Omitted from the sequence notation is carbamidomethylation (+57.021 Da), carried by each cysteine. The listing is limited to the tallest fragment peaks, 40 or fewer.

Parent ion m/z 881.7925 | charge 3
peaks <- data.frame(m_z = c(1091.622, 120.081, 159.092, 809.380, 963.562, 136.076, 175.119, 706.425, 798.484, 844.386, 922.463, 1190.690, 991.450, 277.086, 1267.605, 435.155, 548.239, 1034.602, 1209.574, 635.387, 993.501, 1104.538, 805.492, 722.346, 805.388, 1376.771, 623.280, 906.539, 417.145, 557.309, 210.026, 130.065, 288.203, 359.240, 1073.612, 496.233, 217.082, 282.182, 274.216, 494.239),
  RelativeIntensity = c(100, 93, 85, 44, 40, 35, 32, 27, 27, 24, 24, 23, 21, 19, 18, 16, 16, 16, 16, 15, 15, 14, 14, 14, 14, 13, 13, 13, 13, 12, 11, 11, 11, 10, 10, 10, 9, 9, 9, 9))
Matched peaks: y1+ +R 175.119, y2+ +L 288.203, y3+ +A 359.240, y5+ +YL 635.387, y6+ +A 706.425, y7+ +V 805.492, y8+ +T 906.539, y9+ +G 963.562, y10+ +A 1034.602, y11+ +G 1091.622, y12+ +V 1190.690, y13+ +W 1376.771, b2+ +M[Oxidation]E 277.086, b4+ +SA 435.155, b5+ +L 548.239, b9+ 844.386, b10+ +F 991.450, b11+ +L 1104.538, b12+ +Y 1267.605, y11-H2O+ 1073.612, b4-H2O+ 417.145, int(ES) 217.082, int(ALP) 282.182, int(PAAGFL) 557.309, F immonium 120.081, Y immonium 136.076, W immonium 159.092
Top candidate: M[Oxidation]ESALPAAGFLYWVGAGTVAYLALR [0.99]
Mods: oxidation on M1 | Elemental formula: C124H187N29O33S | Calculated monoisotopic mass: 2642.3567 Da | Precursor mass error: -0.4 ppm | Matched intensity: 77% | Bonds covered: 18 of 24 | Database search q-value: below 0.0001 | Species: Homo sapiens | Observed mass: 2642.356 Da | Stretches of unproven order: M1-E2, S3-A4, P6-G9, Y21-L22

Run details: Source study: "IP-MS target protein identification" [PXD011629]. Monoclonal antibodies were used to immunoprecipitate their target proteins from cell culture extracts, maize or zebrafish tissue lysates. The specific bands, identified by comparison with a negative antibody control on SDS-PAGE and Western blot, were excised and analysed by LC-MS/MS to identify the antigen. Recorded for this sample: material: SDS-PAGE gel band of immunoprecipitate; treatment: immunoprecipitation with monoclonal antibody; extract: antibody pull-down, in-gel digest. Digestion enzyme: trypsin. Precursors were fragmented using HCD.